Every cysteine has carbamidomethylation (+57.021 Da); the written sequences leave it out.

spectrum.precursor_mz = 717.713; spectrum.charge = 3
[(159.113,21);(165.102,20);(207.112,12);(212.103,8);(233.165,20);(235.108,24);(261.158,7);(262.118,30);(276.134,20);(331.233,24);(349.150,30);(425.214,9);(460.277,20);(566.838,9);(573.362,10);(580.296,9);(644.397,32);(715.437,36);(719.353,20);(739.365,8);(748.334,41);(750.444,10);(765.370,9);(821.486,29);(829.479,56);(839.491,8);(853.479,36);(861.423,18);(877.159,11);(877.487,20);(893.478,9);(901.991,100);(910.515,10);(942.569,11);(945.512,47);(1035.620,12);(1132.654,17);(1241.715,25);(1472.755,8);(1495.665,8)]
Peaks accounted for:
* 331.233 = y_3+ +ALK
* 460.277 = y_4+ +E
* 573.362 = y_5+ +I
* 644.397 = y_6+ +A
* 715.437 = y_7+ +A
* 829.479 = y_8+ +N
* 942.569 = y_9+ +L
* 1241.715 = y_12+ +GEL
* 853.479 = y_16++
* 901.991 = y_17++ +P
* 945.512 = y_18++ +S
* 262.118 = b_3+ +GGF
* 349.150 = b_4+ +S
* 893.478 = y_17-NH3++
* 207.112 = internal FS-CO
* 212.103 = internal PN
* 235.108 = internal FS
* 425.214 = internal PNVN
Sequences that fit: {"GGFSPNVNHGELLNAAIEALK": 0.99}
Modified residues: none; Molecular formula: C95H151N27O30; Theoretical neutral mass: 2150.1120 Da; Matched intensity: 61%; Protein: CDKN2A-interacting protein (CDKN2AIP, Q9NXV6); Position in protein: 455-475; Species: Homo sapiens; Stretches of unproven order: G1-F3, N6-H9, G10-L12, A19-K21

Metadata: Sample organism: Homo sapiens. Conditions of this sample: material: peripheral blood mononuclear cell nuclear extract; treatment: none (nuclear proteome); extract: nuclear extract, FASP digest; method: label-free, SAX fractionation; fraction: SAX pH 4. Fragmentation by HCD.